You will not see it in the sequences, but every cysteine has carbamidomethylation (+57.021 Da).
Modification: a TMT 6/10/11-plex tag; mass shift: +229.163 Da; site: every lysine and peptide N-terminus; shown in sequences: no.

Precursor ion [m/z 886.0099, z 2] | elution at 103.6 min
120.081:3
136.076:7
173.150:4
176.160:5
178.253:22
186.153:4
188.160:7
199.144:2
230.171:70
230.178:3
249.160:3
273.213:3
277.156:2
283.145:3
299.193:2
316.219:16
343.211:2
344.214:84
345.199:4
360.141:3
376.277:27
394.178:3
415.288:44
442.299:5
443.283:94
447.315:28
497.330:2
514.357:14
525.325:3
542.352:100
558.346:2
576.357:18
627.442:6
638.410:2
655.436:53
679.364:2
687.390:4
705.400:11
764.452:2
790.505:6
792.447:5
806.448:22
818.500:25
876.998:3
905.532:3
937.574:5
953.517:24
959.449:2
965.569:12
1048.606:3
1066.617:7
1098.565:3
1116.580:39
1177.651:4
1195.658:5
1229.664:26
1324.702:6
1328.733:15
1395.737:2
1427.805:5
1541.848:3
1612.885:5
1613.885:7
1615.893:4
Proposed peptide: NVVIYFTEEAK, probability 99%
Modifications: only the fixed ones | Explained intensity: 89% | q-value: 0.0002 | Source protein: protein-glutamate O-methyltransferase (Dhaf_4203, B8FTW8) | Residues: 207-217 | Measured neutral mass: 1770.005 Da
Peak assignments:
* 542.352 = b3+
* 443.283 = b2+
* 344.214 = b1+
* 230.171 = tag ion
* 655.436 = b4+
* 415.288 = a2+
* 1116.580 = y7+
* 447.315 = y2+
* 376.277 = y1+
* 1229.664 = y8+
* 818.500 = b5+
* 953.517 = y6+
* 806.448 = y5+
* 576.357 = y3+
* 316.219 = a1+
* 1328.733 = y9+
* 514.357 = a3+
* 965.569 = b6+
* 705.400 = y4+
* 136.076 = immonium Y
* 1066.617 = b7+
* 627.442 = a4+
* 790.505 = a5+
* 1324.702 = b9+
* 1195.658 = b8+
* 937.574 = a6+
* 1427.805 = y10+
* 1177.651 = b8-H2O+
* 687.390 = y4-H2O+
* 525.325 = b3-NH3+
* 120.081 = immonium F
* 1048.606 = b7-H2O+
* 1098.565 = y7-H2O+
* 876.998 = parent-H2O++
* 249.160 = int. IY-CO
* 360.141 = int. TEE
* 277.156 = int. IY
* 1395.737 = b10+
* 638.410 = b4-NH3+
* 558.346 = y3-H2O+
* 199.144 = int. VV

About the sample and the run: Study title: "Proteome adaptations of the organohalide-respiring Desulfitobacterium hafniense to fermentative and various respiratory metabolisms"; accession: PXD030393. The analysed material came from Desulfitobacterium hafniense DCB-2. The sample: strain: DCB-2; material: cells; extract: OFF-Gel peptide fraction; fraction: 02. The protease here was trypsin. Data were collected with HCD fragmentation on Orbitrap Fusion Lumos.